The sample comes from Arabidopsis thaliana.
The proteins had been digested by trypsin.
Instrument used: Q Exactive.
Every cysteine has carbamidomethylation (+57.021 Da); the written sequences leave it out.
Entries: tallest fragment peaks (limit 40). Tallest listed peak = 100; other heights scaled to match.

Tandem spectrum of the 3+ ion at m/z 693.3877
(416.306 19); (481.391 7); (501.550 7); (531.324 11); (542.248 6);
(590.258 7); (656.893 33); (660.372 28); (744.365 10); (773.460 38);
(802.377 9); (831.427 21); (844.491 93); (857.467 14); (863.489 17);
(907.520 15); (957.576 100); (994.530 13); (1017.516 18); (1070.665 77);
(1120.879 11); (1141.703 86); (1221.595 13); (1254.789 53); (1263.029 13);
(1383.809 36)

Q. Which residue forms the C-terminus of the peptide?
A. K, lysine.

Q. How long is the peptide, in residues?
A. A total of 18 residues.

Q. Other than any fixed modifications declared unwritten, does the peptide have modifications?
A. No, none to report.

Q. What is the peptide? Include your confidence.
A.
  YTTDTLELAIIALEDLRK (0.99)

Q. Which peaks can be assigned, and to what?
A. y3 at 416.306, y4 at 531.324, y5 at 660.372, y6 at 773.460, y7 at 844.491, y16^2+ at 907.520, y8 at 957.576, y9 at 1070.665, y10 at 1141.703, y11 at 1254.789, y12 at 1383.809

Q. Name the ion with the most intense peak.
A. The annotation at m/z 957.576 is y8, which stands for the last 8 residues (IALEDLRK), charge 1+.

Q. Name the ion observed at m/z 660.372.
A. The ion y5 gives the peak at m/z 660.372; it corresponds to the last 5 residues (EDLRK), charge 1+.

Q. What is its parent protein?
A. Photolyase/cryptochrome alpha/beta domain-containing protein (C24_LOCUS19173, A0A5S9XVP4), residues 81 to 98; the same sequence is also encoded elsewhere (other genes: 4).

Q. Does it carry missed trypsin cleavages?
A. 1 left uncut: after R17.